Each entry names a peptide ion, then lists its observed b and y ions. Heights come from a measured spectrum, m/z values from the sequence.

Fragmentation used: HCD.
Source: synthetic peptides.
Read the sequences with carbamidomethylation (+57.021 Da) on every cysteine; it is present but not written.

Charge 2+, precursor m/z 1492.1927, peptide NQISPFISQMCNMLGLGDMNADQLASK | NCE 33
m/z 234.145 intensiteit 12 = y2
m/z 243.109 intensiteit 100 = b2
m/z 305.182 intensiteit 15 = y3
m/z 356.193 intensiteit 36 = b3
m/z 418.266 intensiteit 32 = y4
m/z 443.225 intensiteit 17 = b4
m/z 546.325 intensiteit 31 = y5
m/z 661.352 intensiteit 22 = y6
m/z 732.389 intensiteit 22 = y7
m/z 977.472 intensiteit 32 = y9
m/z 1149.521 intensiteit 64 = y11
m/z 1262.604 intensiteit 15 = y12
m/z 1319.626 intensiteit 38 = y13
m/z 1432.710 intensiteit 22 = y14

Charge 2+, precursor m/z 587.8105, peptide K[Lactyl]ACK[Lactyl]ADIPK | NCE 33
m/z 147.113 intensiteit 17 = y1
m/z 244.166 intensiteit 100 = y2
m/z 272.160 intensiteit 19 = b2
m/z 357.250 intensiteit 9 = y3
m/z 372.219 intensiteit 1 = y6^2
m/z 472.277 intensiteit 5 = y4
m/z 543.314 intensiteit 9 = y5
m/z 743.430 intensiteit 8 = y6
m/z 931.455 intensiteit 2 = b7

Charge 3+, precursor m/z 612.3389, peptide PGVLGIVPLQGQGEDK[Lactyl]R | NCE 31
m/z 155.081 intensiteit 49 = b2
m/z 175.119 intensiteit 96 = y1
m/z 254.150 intensiteit 44 = b3
m/z 310.156 intensiteit 1 = y4^2
m/z 367.234 intensiteit 55 = b4
m/z 375.235 intensiteit 73 = y2
m/z 402.696 intensiteit 3 = y6^2
m/z 424.255 intensiteit 53 = b5
m/z 431.207 intensiteit 13 = y7^2
m/z 490.262 intensiteit 33 = y3
m/z 495.236 intensiteit 22 = y8^2
m/z 537.340 intensiteit 96 = b6
m/z 600.304 intensiteit 56 = y10^2
m/z 619.305 intensiteit 25 = y4
m/z 636.408 intensiteit 100 = b7
m/z 649.839 intensiteit 16 = y11^2
m/z 676.326 intensiteit 90 = y5
m/z 706.381 intensiteit 47 = y12^2
m/z 733.461 intensiteit 5 = b8
m/z 791.433 intensiteit 32 = y14^2
m/z 804.385 intensiteit 18 = y6
m/z 846.545 intensiteit 17 = b9
m/z 861.406 intensiteit 93 = y7
m/z 974.603 intensiteit 4 = b10
m/z 989.465 intensiteit 50 = y8
m/z 1031.625 intensiteit 2 = b11
m/z 1102.549 intensiteit 14 = y9
m/z 1199.601 intensiteit 10 = y10
m/z 1298.670 intensiteit 4 = y11

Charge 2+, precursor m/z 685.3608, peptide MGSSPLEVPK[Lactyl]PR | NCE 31
m/z 175.119 intensiteit 37 = y1
m/z 189.069 intensiteit 21 = b2
m/z 272.172 intensiteit 30 = y2
m/z 276.101 intensiteit 9 = b3
m/z 363.133 intensiteit 7 = b4
m/z 399.229 intensiteit 1 = y6^2
m/z 472.288 intensiteit 27 = y3
m/z 504.298 intensiteit 38 = y8^2
m/z 547.814 intensiteit 3 = y9^2
m/z 569.341 intensiteit 100 = y4
m/z 598.305 intensiteit 6 = b11^2
m/z 668.409 intensiteit 54 = y5
m/z 702.313 intensiteit 4 = b7
m/z 797.452 intensiteit 32 = y6
m/z 801.381 intensiteit 2 = b8
m/z 898.434 intensiteit 6 = b9
m/z 910.536 intensiteit 15 = y7
m/z 1007.588 intensiteit 68 = y8
m/z 1094.620 intensiteit 7 = y9
m/z 1098.550 intensiteit 1 = b10
m/z 1181.652 intensiteit 3 = y10
m/z 1238.674 intensiteit 2 = y11